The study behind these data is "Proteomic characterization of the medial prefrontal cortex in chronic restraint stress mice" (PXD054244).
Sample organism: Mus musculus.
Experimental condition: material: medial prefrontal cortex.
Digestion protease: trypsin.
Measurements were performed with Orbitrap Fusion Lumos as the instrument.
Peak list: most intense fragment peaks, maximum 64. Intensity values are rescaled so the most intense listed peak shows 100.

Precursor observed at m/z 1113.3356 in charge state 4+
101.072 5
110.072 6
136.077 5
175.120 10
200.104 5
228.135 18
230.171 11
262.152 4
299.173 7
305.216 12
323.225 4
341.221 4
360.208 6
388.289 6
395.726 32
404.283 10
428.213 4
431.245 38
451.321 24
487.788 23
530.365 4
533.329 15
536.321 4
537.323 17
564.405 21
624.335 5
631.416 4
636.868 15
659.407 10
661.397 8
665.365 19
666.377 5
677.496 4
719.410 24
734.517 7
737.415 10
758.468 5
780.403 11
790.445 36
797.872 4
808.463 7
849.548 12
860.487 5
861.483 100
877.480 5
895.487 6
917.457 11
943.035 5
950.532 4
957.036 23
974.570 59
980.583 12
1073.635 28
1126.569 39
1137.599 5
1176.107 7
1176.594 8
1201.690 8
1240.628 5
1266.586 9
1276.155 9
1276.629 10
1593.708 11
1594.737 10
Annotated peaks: imm Q (101.07) | imm H (110.07) | imm Y (136.08) | y1 (175.12) | int(QA) (200.10) | int(VQ) (228.14) | int(VQA) (299.17) | whole tag (305.22) | int(LVQ) (341.22) | b1 (404.28) | int(PK(tmtpro)) (530.37) | b2 (533.33) | y4 (536.32) | int(PK(tmtpro)E) (659.41) | y5 (665.37) | b3 (719.41) | y6 (780.40) | b4 (790.45) | b5 (861.48) | y7 (917.46) | b6 (974.57) | b7 (1073.64) | y16(2+) (1126.57) | y17(2+) (1176.11) | b8 (1201.69) | y18(2+) (1240.63) | y10 (1266.59) | y19(2+) (1276.16) | y13 (1593.71)
Sequences that fit: {"(tmtpro)-VEWAALVQAADTLNLAEVPK(tmtpro)EPTEGYEHDETFLR": "99%"}
PTMs: a TMTpro tag on the N-terminus and a TMTpro tag on K20; Elemental formula: C188[13C]14H311N45[15N]4O63; Matched intensity: 57%; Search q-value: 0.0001; Taxon: Mus musculus; Order not shown by the fragments: A9-L15, P19-E21, P22-E24, G25-E27, T31-L33